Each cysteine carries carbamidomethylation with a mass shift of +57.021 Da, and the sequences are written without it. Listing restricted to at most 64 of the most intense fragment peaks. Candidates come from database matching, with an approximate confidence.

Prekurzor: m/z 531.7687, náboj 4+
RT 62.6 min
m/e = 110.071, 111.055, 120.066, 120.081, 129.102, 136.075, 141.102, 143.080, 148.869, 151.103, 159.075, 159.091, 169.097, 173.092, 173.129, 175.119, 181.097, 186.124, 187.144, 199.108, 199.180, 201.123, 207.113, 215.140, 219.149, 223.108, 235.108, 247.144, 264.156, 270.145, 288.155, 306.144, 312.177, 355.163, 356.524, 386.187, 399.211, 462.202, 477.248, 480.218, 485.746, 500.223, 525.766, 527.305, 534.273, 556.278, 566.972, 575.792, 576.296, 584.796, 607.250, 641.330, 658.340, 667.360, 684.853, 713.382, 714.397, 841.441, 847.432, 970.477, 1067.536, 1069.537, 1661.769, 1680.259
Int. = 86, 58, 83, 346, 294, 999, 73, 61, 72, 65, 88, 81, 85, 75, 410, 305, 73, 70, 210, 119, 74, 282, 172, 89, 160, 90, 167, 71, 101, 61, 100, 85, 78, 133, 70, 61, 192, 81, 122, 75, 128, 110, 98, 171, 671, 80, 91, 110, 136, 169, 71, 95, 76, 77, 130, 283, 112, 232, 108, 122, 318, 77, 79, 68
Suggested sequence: YAASSYLSLTPEQWKSHR
ID confidence: 99%
Theoretical neutral mass: 2123.0436 Da
Precursor error: +1.0 ppm
Precursor neutral mass: 2123.046 Da
Order not fixed by the main ion series: Y1-A2, S4-L7, S8-L9
Identified fragments: 175.12 [y1+]; 312.18 [y2+]; 399.21 [y3+]; 527.31 [y4+]; 264.16 [y4++]; 713.38 [y5+]; 841.44 [y6+]; 970.48 [y7+]; 485.75 [y7++]; 1067.54 [y8+]; 534.27 [y8++]; 584.80 [y9++]; 684.85 [y11++]; 235.11 [b2+]; 306.14 [b3+]; 575.79 [y9-H2O++]; 462.20 [b5-H2O+]; 207.11 [a2+]; 143.08 [int AA]; 159.08 [int AS]; 173.13 [int LS-CO]; 181.10 [int TP-H2O]; 187.14 [int LT-CO]; 199.11 [int TP]; 201.12 [int LS]; 215.14 [int LT]; 355.16 [int PEQ]; 110.07 [H immonium]; 136.08 [Y immonium]; 159.09 [W immonium]; 576.30 [y9-H2O++ 13C]

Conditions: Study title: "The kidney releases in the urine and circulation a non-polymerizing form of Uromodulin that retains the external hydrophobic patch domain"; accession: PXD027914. Source organism: Homo sapiens. Conditions of this sample: material: urine; method: Orbitrap Exploris 480, FAIMS 3 compensation voltages, 180 min gradient. The proteins were cleaved with trypsin. Peptides were fragmented with HCD.